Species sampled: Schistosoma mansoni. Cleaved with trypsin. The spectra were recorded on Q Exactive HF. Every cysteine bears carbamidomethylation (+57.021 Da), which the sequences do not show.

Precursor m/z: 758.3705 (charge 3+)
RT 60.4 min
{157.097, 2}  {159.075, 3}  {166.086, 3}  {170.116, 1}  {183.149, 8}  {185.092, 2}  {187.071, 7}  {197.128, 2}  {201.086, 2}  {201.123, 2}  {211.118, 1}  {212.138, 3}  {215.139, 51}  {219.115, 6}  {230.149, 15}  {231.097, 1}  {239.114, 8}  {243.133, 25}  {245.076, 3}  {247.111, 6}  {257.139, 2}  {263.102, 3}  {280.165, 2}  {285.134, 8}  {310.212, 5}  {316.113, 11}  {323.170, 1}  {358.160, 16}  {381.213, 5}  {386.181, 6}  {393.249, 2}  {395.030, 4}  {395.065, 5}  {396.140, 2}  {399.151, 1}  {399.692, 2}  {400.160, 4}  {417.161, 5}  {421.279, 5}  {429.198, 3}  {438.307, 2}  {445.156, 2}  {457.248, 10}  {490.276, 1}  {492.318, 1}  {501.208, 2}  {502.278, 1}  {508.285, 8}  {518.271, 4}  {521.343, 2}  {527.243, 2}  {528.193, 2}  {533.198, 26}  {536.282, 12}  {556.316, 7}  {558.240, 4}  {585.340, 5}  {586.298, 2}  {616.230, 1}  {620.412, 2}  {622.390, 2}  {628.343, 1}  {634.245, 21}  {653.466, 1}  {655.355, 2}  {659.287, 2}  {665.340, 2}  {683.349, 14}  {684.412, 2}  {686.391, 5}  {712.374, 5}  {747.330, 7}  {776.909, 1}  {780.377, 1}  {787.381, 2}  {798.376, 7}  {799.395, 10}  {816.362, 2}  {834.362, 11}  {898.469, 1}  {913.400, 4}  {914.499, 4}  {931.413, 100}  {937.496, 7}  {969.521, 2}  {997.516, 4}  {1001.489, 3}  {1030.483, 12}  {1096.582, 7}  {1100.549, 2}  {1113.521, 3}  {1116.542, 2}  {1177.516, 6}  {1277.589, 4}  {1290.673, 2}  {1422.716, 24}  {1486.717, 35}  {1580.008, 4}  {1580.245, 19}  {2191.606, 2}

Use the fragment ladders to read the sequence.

A neutral mass of 2272.090 Da follows from the precursor at m/z 758.3705 with charge 3+.

Here is the y series, read from the C-terminus and starting from water plus a proton (19.018):
y 396.140: +377.122 = a stretch of undetermined residues
y 533.198: +137.058 = H
y 634.245: +101.047 = T
y 747.330: +113.085 = L/I
y 834.362: +87.032 = S
y 931.413: +97.051 = P
y 1030.483: +99.070 = V
y 1177.516: +147.033 = M(+15.99)
y 1486.717: +309.201 = a stretch of undetermined residues
Gap between the last y ion and the whole peptide (MH+): 786.38 = a stretch of undetermined residues

b ions: N-terminus first, starting mass one proton (1.007):
b2 243.133: +242.126 = a gap that could be E + L/I, or K + N
b3 358.160: +115.027 = D
b4 429.198: +71.038 = A
b5 558.240: +129.042 = E
b6 659.287: +101.047 = T
b7 787.381: +128.094 = K
b9 997.516: +210.135 = a gap that could be L/I + P
b10 1096.582: +99.066 = V

Combined: [242.126]DAETK[210.135]VM[Oxidation]VPSLTH[377.122]. These steps give only the mass of each gap. Mass does not tell L from I, so L stands for either.

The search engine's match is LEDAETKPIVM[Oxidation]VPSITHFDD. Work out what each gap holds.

LE weighs 242.127, for the gap of 242.126.
PI weighs 210.137, for the gap of 210.135.
FDD weighs 377.122, for the gap of 377.122.
Whole peptide: calculated 2272.093 Da, measured 2272.090.

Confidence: 99%
Fragment assignments: 157.097 [internal PS-CO], 159.075 [internal DA-CO], 185.092 [internal PS], 187.071 [internal DA], 197.128 [internal VP], 201.086 [internal AE], 201.123 [internal SI], 211.118 [internal TH-CO], 212.138 [internal TK-H2O], 215.139 [a2], 219.115 [internal VM[Oxidation]-CO], 230.149 [internal TK], 231.097 [internal ET], 239.114 [internal TH], 243.133 [b2], 245.076 [internal ED], 247.111 [internal VM[Oxidation]], 257.139 [internal HF-CO], 263.102 [internal FD], 285.134 [internal HF], 310.212 [internal PIV], 316.113 [internal EDA], 358.160 [b3], 386.181 [internal THF], 396.140 [y3], 400.160 [internal HFD], 417.161 [internal DAET], 429.198 [b4], 438.307 [internal KPIV], 445.156 [internal EDAE], 457.248 [internal PIVM[Oxidation]], 501.208 [internal THFD], 533.198 [y4], 536.282 [internal PSITH], 556.316 [internal PIVM[Oxidation]V], 558.240 [b5], 616.230 [y5-H2O], 634.245 [y5], 659.287 [b6], 683.349 [internal PSITHF], 747.330 [y6], 787.381 [b7], 799.395 [y14-NH3^2], 834.362 [y7], 913.400 [y8-H2O], 931.413 [y8], 969.521 [a9], 997.516 [b9], 1030.483 [y9], 1096.582 [b10], 1113.521 [y10-CH4SO], 1177.516 [y10], 1422.716 [b13-NH3], 1486.717 [y13]